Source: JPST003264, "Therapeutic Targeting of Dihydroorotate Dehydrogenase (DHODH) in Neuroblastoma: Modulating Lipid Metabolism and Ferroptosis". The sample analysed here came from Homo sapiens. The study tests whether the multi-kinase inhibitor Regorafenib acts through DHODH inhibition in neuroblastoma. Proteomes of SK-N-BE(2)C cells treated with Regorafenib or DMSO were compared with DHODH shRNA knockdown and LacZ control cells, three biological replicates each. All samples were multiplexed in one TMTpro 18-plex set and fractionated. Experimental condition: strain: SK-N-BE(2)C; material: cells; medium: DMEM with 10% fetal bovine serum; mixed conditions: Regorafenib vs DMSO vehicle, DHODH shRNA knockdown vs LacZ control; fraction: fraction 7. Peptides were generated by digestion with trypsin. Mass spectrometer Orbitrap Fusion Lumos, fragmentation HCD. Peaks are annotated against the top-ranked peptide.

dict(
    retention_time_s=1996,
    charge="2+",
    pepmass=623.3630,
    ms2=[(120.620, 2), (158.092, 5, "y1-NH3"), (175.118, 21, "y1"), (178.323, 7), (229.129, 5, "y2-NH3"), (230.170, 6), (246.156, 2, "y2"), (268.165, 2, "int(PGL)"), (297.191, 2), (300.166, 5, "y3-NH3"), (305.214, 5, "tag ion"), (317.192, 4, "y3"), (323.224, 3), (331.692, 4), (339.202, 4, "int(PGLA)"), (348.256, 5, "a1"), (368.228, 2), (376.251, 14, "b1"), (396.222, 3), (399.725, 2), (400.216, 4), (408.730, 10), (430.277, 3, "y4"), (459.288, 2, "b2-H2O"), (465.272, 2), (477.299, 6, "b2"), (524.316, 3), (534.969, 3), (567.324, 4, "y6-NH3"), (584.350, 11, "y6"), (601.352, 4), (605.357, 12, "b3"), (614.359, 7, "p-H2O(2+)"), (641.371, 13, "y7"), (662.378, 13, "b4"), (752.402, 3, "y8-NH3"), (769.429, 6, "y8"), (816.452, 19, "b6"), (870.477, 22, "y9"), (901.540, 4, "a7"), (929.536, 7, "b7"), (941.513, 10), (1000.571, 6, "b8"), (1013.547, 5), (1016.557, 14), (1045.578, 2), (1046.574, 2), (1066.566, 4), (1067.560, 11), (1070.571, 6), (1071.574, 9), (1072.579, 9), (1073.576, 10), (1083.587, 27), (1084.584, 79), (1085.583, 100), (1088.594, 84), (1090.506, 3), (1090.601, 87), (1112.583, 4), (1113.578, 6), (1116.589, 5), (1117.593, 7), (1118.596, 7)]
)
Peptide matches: {"[TMTpro]-ATQGPGLAAR": 0.99}
Calculated mass: 1244.7162 Da | Precursor error: -3.8 ppm | Cleavages seen: 8 of 9 | Species: Homo sapiens | Neutral mass: 1244.711 Da | Order not shown by the fragments: P5-G6